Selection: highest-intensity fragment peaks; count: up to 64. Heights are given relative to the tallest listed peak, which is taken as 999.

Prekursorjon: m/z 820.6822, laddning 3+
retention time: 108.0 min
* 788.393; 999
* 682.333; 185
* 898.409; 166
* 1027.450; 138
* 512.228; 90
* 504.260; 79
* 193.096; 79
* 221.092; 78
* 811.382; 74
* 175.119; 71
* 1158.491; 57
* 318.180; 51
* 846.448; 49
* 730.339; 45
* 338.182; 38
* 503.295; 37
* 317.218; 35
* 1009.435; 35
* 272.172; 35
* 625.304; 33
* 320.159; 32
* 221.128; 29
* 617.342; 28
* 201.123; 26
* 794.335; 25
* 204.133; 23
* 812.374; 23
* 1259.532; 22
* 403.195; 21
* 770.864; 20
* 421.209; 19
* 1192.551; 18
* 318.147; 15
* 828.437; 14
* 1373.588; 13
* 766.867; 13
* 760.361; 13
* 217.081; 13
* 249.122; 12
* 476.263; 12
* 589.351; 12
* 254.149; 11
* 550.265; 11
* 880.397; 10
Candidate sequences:
  GYVTFTSSDENTMESEGLC(+71.04)YR (90%)
PTMs: propionamide on C19
Elemental formula: C103H154N26O40S2
Error: -0.4 ppm
Explained intensity: 43%
Backbone bonds with an ion: 13 of 20
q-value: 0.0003
Organism: Mus musculus
Measured neutral mass: 2459.025 Da
Stretches of unproven order: G1-Y2, F5-E10, G17-L18
Explained peaks: y1 = 175.119; a2 = 193.096; internal VT = 201.123; internal ES = 217.081; b2 = 221.092; internal TF-CO = 221.128; internal TF = 249.122; b3 = 320.159; y2 = 338.182; b4-H2O = 403.195; b4 = 421.209; y3 = 512.228; b5-H2O = 550.265; y5 = 682.333; y6 = 811.382; y7-H2O = 880.397; y7 = 898.409; y8-H2O = 1009.435; y8 = 1027.450; y9 = 1158.491; y10 = 1259.532; y11 = 1373.588

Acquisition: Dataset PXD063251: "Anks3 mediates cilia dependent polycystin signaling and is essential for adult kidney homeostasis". The sample originates from Mus musculus. The proteins underwent trypsin digestion. Source instrument: Q Exactive Plus.